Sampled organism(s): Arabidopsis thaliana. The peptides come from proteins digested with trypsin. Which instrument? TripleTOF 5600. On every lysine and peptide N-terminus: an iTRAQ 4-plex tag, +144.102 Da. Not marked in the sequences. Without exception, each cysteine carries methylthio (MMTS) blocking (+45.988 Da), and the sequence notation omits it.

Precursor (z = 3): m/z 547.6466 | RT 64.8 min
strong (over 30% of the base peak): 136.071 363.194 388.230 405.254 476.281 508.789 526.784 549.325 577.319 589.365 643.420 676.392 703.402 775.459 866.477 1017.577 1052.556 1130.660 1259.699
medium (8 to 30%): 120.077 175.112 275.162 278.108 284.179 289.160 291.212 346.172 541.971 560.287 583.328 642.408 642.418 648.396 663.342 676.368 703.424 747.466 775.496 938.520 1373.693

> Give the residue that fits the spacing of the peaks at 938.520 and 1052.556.
The spacing of 114.036 matches asparagine (N), whose residue mass is 114.043.

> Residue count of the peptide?
The peptide is 12 residues long.

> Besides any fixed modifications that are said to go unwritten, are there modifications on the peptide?
None to report.

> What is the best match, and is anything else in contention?
RFEVVYNLLSTR
Probability correct: 0.99

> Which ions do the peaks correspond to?
b3^2 (289.160); y3-NH3 (346.172); y3 (363.194); b5^2 (388.230); y4 (476.281); b7^2 (526.784); prec-NH3^3 (541.971); a3 (549.325); b3-NH3 (560.287); b3 (577.319); b8^2 (583.328); y5 (589.365); a4 (648.396); b4 (676.392); y6 (703.402); a5 (747.466); b5 (775.459); y7 (866.477); b6 (938.520); b7 (1052.556)

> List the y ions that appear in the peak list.
y3, y4, y5, y6 and y7.

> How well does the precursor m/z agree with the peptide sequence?
The deviation from the calculated m/z of 547.6462 is +0.7 ppm.

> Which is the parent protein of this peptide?
NADH dehydrogenase [ubiquinone] iron-sulfur protein 3 (NAD9, Q95748), residues 70 to 81; it is shared, with other genes numbering 1.

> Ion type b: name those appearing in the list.
b3, b4, b5, b6, b7 and b8.